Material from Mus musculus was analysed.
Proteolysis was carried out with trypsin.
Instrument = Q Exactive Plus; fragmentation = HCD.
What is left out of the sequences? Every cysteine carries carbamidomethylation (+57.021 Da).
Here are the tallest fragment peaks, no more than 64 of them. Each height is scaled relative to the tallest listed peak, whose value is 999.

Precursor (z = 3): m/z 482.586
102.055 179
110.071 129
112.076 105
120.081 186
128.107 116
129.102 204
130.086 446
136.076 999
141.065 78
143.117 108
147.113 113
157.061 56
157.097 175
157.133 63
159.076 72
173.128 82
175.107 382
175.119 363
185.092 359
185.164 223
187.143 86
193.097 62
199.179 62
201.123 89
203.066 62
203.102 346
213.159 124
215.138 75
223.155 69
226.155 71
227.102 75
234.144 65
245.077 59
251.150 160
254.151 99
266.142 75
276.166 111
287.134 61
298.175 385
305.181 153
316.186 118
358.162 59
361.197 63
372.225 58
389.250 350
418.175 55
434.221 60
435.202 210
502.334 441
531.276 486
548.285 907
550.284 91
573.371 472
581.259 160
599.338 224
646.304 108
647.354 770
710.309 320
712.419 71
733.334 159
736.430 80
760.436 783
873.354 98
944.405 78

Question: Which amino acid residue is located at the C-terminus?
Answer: Residue: arginine (R).

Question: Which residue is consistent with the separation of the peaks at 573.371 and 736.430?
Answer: That is a gap of 163.059, so it matches tyrosine (Y) (residue mass 163.063).

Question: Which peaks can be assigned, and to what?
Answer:
102.055	imm. E
110.071	imm. H
136.076	imm. Y
175.119	y1
223.155	a2
251.150	b2
276.166	y2
361.197	b3-18
372.225	y3-17
389.250	y3
502.334	y4
573.371	y5
710.309	b6
736.430	y6
944.405	b8

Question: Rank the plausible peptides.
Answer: HLQSDEYALLTR
Conf.: 99%

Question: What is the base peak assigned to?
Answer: The annotation at m/z 136.076 is imm. Y, which stands for the immonium ion of tyrosine.

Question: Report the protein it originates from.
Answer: Synaptic vesicle glycoprotein 2C (Sv2c, Q69ZS6), residues 460 to 471.

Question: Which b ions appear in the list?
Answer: b2, b6 and b8.